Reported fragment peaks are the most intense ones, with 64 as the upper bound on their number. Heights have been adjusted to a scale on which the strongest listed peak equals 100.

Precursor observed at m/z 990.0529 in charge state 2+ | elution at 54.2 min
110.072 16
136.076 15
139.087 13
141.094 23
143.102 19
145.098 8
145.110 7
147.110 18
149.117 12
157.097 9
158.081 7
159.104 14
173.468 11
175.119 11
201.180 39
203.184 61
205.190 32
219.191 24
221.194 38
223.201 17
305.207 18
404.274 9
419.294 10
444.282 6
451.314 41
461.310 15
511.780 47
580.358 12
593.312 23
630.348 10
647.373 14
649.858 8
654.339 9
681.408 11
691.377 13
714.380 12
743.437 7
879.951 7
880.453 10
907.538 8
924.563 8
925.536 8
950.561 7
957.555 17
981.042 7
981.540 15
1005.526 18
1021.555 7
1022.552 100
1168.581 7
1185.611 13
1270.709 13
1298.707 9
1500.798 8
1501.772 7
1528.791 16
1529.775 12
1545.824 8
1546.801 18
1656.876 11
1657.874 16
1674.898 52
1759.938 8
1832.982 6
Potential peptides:
#1 (itraq8)-RGELFDYLTEK(itraq8)	99%
PTMs: an iTRAQ 8-plex tag on the N-terminus and an iTRAQ 8-plex tag on K11
Formula: C76[13C]14H143N21[15N]2O26
Calculated monoisotopic mass: 1978.0985 Da
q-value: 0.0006
Stretches of unproven order: G2-E3, L4-F5
Peaks accounted for:
136.076  imm(Y)
451.314  y(1)
461.310  b(1)
511.780  b(6)++
580.358  y(2)
593.312  b(7)++
630.348  b(3)-NH3
647.373  b(3)
649.858  b(8)++
681.408  y(3)
691.377  b(9)-H2O++
743.437  b(4)-NH3
907.538  b(5)
957.555  y(5)
981.042  precursor-H2O++
981.540  precursor-NH3++
1005.526  b(6)-NH3
1022.552  b(6)
1168.581  b(7)-NH3
1185.611  b(7)
1270.709  a(8)
1298.707  b(8)
1500.798  y(10)-H2O
1501.772  y(10)-NH3
1528.791  b(10)

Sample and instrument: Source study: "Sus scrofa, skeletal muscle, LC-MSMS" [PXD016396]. The sample under study is from Sus scrofa domesticus. Conditions of this sample: run type: fraction series; strain: Duroc x Landrace x Large White crossbred; material: longissimus dorsi skeletal muscle; multiplexed diets: control (1.31% lysine), lysine deficiency (0.83% lysine), lysine rescue, pooled reference; fraction: 14. The protease here was trypsin. Instrument and fragmentation method: Orbitrap Fusion, HCD.